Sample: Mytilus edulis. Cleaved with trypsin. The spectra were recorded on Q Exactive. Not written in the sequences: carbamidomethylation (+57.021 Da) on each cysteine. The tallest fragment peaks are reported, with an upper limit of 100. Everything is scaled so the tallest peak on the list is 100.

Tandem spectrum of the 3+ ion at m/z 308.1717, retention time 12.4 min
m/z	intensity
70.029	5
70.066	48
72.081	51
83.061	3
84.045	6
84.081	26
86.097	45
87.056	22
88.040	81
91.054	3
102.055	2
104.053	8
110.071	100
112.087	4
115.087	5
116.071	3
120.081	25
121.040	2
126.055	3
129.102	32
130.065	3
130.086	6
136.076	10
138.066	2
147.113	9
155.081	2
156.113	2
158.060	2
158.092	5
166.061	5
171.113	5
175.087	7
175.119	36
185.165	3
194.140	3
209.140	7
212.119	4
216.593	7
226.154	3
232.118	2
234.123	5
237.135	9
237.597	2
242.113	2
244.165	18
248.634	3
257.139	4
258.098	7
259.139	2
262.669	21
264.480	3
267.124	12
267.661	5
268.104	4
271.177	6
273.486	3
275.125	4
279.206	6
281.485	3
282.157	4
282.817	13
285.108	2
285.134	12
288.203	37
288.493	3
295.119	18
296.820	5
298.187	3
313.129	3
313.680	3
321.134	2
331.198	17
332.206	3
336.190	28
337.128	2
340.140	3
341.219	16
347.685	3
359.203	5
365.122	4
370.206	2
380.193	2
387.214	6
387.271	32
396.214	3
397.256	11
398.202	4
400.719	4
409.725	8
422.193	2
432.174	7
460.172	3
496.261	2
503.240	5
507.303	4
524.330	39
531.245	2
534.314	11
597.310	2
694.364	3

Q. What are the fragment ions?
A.
72.08 → imm. V
86.10 → imm. L/I
87.06 → a1
110.07 → imm. H
112.09 → imm. R-NH3
120.08 → imm. F
158.09 → y1-NH3
175.12 → y1
194.14 → y3²⁺
209.14 → int HV-CO
234.12 → a2
237.14 → int HV
257.14 → int FH-CO
262.67 → y4²⁺
271.18 → y2-NH3
275.13 → int HH
285.13 → int FH
288.20 → y2
331.20 → y5²⁺
387.27 → y3
422.19 → int FHH
507.30 → y4-NH3
524.33 → y4

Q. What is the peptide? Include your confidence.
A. NFHHVLR
Probability correct: 99%

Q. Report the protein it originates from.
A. Eukaryotic translation initiation factor 3 subunit C (MEDL_54855, A0A8S3UKB2), residues 581 to 587 (not unique: other genes encoding it, 1).

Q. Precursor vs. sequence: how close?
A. A theoretical m/z of 308.1717 puts the error at -0.1 ppm.

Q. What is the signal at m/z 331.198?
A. For m/z 331.198, the assignment is y5²⁺: the last 5 residues (HHVLR), charge 2+.

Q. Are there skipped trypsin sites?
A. None.